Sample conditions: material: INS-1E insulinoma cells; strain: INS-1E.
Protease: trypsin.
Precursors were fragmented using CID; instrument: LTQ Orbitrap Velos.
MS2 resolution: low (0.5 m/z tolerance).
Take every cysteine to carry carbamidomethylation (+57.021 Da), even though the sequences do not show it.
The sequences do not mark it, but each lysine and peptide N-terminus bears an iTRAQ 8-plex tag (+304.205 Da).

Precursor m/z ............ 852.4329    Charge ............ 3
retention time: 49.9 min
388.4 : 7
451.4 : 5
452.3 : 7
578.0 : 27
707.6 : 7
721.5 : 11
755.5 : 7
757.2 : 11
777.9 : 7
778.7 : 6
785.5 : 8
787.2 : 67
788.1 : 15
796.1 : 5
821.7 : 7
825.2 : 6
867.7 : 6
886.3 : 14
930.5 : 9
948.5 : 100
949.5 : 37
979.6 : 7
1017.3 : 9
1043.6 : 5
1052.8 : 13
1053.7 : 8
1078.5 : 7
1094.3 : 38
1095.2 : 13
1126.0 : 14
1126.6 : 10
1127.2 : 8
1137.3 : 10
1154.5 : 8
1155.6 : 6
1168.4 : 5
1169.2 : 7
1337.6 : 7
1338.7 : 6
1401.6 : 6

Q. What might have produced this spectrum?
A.
#1 M(ox)AFDEEVGSDSAELFRK: 99%

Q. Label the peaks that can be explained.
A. 451.4 y1; 867.7 y4; 1154.5 y7; 578.0 y7^2; 707.6 y10^2; 757.2 y11^2; 821.7 y12^2; 886.3 y13^2; 1017.3 y15^2; 452.3 b1; 785.5 b4; 1401.6 b10; 979.6 y5-NH3; 1052.8 y16^2 or b16^2; 1155.6 y7 iso1

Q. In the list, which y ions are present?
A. y1, y4, y7, y10, y11, y12, y13 and y15.

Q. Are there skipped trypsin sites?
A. Missed cleavages: 1; C-terminal to R16.

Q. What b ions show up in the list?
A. b1, b4 and b10.

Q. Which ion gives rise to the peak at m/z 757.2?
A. Assignment for m/z 757.2: y11^2, i.e. the last 11 residues (VGSDSAELFRK), charge 2+.